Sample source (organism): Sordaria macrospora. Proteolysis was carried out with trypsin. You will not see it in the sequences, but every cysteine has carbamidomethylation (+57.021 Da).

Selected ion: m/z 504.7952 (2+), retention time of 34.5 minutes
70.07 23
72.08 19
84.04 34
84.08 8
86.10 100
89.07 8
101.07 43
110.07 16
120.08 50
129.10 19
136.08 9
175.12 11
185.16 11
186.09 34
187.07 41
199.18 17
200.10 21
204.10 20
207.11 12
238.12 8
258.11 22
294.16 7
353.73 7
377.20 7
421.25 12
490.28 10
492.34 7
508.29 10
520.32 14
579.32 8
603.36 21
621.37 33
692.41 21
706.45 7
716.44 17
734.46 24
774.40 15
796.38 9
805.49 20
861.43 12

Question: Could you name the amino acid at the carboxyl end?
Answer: Glycine (G).

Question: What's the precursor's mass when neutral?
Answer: The expression (m/z − 1.00728) × 2 evaluates to 1007.576 Da.

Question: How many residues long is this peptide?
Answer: It has 10 residues.

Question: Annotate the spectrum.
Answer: 86.10 = imm(L/I), 101.07 = imm(Q), 187.07 = y2-NH3, 186.09 = y2-H2O, 84.04 = imm(Q-NH3), 621.37 = b6, 734.46 = b7, 258.11 = y3-NH3, 603.36 = b6-H2O, 200.10 = internal AQ, 204.10 = y2, 805.49 = b8, 72.08 = imm(V), 199.18 = a2, 716.44 = b7-H2O, 110.07 = imm(H), 520.32 = b5, 421.25 = b4, 294.16 = internal GHV

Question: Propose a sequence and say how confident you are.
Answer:
#1 LLGHVTIAQG [confident, 99%]

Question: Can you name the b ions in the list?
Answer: b4, b5, b6, b7 and b8.